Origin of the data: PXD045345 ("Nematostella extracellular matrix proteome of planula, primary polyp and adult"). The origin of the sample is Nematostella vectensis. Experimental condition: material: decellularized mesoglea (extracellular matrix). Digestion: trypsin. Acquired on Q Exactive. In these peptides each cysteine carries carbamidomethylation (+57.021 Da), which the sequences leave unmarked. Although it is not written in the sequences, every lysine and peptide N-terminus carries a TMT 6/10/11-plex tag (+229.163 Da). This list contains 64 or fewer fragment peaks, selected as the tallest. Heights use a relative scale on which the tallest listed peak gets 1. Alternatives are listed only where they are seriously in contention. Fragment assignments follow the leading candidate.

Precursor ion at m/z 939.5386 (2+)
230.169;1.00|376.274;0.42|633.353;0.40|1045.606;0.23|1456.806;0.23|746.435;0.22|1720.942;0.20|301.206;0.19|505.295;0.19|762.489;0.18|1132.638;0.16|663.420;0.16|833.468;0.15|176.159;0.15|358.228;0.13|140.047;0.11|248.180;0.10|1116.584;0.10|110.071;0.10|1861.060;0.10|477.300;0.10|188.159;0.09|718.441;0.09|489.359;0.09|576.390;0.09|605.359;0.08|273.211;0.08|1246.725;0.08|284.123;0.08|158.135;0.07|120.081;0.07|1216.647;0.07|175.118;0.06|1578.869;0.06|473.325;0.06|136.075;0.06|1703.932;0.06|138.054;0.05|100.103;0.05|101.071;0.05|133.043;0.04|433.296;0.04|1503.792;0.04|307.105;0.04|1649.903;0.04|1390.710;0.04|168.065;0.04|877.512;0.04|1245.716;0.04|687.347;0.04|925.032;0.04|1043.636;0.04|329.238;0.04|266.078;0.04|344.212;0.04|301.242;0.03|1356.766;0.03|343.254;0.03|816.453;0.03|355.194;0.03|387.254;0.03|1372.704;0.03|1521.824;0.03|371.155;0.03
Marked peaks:
y1 376.274
y2 489.359
y3 576.390
y4 663.420
y5 762.489
y6 877.512
y8 1045.606
y9 1132.638
y10 1245.716
b1 301.206
b2 358.228
b3 505.295
b4 633.353
b5 746.435
b6 833.468
b9 1116.584
a1 273.211
a3 477.300
a4 605.359
a5 718.441
PAD internal 284.123
SPAD internal 371.155
immonium Q 101.071
immonium F 120.081
intact tag 230.169
Putative peptide: AGFQISPADVSSLK (confidence 99%)
Mass error: -2.0 ppm
Explained intensity: 64%
Cleavages seen: 12 of 13
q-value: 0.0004
Protein match: Uncharacterized protein (NEMVEDRAFT_v1g142847, A7T294)
Residues: 59-72
Protein's organism: Nematostella vectensis
Observed mass: 1877.063 Da
Order not fixed by the main ion series: P7-A8